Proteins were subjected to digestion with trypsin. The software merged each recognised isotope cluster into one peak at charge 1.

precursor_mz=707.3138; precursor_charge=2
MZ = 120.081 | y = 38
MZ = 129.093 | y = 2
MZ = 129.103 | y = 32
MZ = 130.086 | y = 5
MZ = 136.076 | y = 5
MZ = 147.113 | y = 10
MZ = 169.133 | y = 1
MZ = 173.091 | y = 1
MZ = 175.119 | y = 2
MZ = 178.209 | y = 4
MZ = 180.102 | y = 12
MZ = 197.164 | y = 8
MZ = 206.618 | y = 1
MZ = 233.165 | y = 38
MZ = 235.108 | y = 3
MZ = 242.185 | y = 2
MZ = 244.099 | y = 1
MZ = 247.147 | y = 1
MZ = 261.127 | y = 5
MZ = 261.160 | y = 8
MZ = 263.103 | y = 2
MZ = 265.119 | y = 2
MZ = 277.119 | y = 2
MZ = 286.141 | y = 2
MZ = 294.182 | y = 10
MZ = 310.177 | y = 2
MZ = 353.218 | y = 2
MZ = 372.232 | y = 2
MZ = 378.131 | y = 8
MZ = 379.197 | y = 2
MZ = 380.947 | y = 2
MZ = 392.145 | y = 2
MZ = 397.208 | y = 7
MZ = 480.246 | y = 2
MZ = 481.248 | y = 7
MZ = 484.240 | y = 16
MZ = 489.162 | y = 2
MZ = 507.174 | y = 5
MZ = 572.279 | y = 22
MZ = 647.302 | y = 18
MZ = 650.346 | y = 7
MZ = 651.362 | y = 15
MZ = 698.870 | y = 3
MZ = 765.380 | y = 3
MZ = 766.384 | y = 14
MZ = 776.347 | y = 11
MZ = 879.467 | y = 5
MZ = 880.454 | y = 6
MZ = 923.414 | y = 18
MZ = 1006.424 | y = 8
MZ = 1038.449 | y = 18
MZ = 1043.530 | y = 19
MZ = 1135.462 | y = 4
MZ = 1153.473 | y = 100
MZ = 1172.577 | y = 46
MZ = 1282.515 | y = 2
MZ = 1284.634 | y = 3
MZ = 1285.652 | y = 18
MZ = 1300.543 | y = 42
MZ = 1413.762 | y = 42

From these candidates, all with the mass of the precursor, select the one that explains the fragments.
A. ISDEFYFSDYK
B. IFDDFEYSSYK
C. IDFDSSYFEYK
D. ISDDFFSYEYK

Best fit: B
In terms of matched b and y ions, the counts are 3 for A, 11 for B, 5 for C and 3 for D.

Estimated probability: 0.99
Assigned peaks:
1153.473	y9
1300.543	y10
120.081	immonium F
233.165	a2
129.103	y1-H2O
1038.449	y8
647.302	y5
923.414	y7
484.240	y4
776.347	y6
147.113	y1
261.160	b2
378.131	internal FDD
397.208	y3
130.086	y1-NH3
136.076	immonium Y
507.174	internal DDFE
1135.462	y9-H2O
235.108	internal FD-CO
263.103	internal FD
379.197	y3-H2O
310.177	y2
1282.515	y10-H2O
277.119	internal FE
392.145	internal DFE